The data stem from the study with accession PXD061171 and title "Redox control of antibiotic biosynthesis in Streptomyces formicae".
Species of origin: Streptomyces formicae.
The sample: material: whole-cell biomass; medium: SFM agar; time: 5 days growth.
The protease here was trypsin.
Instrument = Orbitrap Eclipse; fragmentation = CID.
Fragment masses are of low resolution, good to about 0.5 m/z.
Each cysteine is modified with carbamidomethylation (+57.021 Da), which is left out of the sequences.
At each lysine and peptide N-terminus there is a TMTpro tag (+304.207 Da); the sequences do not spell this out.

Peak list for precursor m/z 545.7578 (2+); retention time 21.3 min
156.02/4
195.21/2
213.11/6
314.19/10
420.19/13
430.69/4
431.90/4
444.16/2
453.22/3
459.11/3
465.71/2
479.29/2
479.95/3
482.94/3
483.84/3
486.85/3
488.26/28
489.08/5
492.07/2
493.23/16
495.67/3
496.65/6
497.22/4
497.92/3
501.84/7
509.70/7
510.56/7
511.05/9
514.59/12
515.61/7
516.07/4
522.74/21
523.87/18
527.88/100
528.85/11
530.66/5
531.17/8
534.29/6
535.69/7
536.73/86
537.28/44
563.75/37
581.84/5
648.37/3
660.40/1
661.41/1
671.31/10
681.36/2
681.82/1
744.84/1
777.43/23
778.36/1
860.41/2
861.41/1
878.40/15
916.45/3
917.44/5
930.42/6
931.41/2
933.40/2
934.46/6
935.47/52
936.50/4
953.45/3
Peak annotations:
536.73: precursor-18^2
935.47: b(7)
777.43: b(5)
878.40: b(6)
420.19: b(1)
314.19: y(3)
671.31: y(7)
534.29: b(2)
213.11: y(2)
917.44: b(7)-18
156.02: y(1)
936.50: b(7) M+1
648.37: b(4)
860.41: b(6)-18
778.36: b(5) M+1
Peptide candidates:
1. DNGGETGH | confident
Modified residues: only the fixed ones | Chemical formula: C37[13C]7H68N12[15N]2O18 | Monoisotopic mass: 1089.5012 Da | Bond coverage: 6 of 7 | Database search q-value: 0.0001 | Measured neutral mass: 1089.501 Da